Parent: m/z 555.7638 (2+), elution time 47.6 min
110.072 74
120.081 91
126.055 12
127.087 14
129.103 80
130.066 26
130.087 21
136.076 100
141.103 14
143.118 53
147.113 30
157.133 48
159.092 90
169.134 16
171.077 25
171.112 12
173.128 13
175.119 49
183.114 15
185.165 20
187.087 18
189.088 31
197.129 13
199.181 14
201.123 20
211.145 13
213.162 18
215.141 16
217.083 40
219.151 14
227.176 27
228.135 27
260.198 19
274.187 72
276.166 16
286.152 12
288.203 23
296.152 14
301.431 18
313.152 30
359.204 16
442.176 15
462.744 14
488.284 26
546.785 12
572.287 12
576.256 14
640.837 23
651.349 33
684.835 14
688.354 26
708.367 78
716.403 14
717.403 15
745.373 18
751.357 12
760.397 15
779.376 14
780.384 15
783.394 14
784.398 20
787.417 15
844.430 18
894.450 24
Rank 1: ESWGYVDVR
Posterior probability: 99%
Molecular formula: C50H71N13O16; Precursor error: -1.0 ppm; Intensity explained: 32%; Bonds covered: 6 of 8; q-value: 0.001; Protein match: Carboxypeptidase (scpep1, Q7ZVE2); Position in protein: 31-39
Annotated peaks: 175.119 [y1]; 274.187 [y2]; 488.284 [y4]; 651.349 [y5]; 708.367 [y6]; 894.450 [y7]; 217.083 [b2]; 442.176 [b4-H2O]; 189.088 [a2]; 136.076 [immonium Y]; 159.092 [immonium W]

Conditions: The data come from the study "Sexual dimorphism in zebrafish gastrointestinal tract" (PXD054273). Sample organism: Danio rerio. Conditions of this sample: material: gastrointestinal tract. Digestion: trypsin. Tandem mass spectra were obtained on Q Exactive HF by means of HCD fragmentation.